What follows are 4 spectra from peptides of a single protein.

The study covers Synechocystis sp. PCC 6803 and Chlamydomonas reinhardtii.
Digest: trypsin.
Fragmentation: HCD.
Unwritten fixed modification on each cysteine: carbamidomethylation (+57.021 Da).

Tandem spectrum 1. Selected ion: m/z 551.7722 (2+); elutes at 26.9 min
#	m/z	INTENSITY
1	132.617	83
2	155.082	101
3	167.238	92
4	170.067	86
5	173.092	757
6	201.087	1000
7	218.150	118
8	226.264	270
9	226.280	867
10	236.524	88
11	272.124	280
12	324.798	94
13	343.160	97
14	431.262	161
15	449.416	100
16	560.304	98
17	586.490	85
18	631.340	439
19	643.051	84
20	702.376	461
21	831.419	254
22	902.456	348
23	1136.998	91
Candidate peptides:
1) AEAEAAEAAAAK	0.99
Ions assigned:
218.15,y2
431.26,y5
560.30,y6
631.34,y7
702.38,y8
831.42,y9
902.46,y10
201.09,b2
272.12,b3
173.09,a2
343.16,int AEAA

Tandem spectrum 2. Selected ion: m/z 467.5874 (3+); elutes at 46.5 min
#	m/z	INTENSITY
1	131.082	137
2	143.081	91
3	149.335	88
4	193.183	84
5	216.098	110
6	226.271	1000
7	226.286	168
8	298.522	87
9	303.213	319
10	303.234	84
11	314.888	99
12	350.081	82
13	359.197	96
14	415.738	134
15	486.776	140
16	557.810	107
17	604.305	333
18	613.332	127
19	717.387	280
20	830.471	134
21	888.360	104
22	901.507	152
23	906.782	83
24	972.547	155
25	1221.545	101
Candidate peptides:
1) ASQAAAALLDADKR	0.99
Ions assigned:
303.21,y2
604.31,y5
717.39,y6
359.20,y6^2
830.47,y7
415.74,y7^2
901.51,y8
972.55,y9
486.78,y9^2
557.81,y11^2
613.33,y12-NH3^2
131.08,a2
143.08,int AA
216.10,int SQ

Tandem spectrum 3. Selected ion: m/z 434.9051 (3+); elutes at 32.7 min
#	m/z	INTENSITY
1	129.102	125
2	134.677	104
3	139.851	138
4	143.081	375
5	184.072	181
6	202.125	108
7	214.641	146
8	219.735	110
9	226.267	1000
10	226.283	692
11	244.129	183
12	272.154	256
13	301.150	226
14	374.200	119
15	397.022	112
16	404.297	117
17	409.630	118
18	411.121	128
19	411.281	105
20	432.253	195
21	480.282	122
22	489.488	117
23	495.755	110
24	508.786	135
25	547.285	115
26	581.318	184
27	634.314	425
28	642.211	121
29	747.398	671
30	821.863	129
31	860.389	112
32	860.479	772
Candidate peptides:
1) AAGSGVLLSDKER	0.99
Ions assigned:
432.25,y3
547.29,y4
634.31,y5
747.40,y6
374.20,y6^2
860.48,y7
480.28,y8^2
508.79,y9^2
143.08,b2
244.13,int SGV
301.15,int GSGV

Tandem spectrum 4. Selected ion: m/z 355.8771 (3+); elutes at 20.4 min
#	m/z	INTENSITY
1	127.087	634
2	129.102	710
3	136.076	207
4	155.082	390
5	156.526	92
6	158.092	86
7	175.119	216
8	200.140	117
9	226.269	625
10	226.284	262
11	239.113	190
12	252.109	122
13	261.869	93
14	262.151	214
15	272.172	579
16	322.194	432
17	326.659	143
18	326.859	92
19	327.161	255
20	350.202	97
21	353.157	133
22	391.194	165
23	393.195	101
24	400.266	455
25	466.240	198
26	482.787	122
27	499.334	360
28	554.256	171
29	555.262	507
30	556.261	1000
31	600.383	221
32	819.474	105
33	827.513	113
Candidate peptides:
1) THNLTVKPR	0.99
Ions assigned:
175.12,y1
272.17,y2
400.27,y3
499.33,y4
600.38,y5
827.51,y7
482.79,y8^2
322.19,y8^3
239.11,b2
353.16,b3
466.24,b4
158.09,y1-NH3
350.20,prec-NH3^3

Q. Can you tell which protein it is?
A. NAD(P)-binding domain-containing protein (CHLRE_06g269050v5, A0A2K3DN68, Chlamydomonas reinhardtii).

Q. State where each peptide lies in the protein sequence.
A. THNLTVKPR (275-283), ASQAAAALLDADKR (365-378), AAGSGVLLSDKER (441-453), AEAEAAEAAAAK (511-522).

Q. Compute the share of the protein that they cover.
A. 48/898 residues (5%).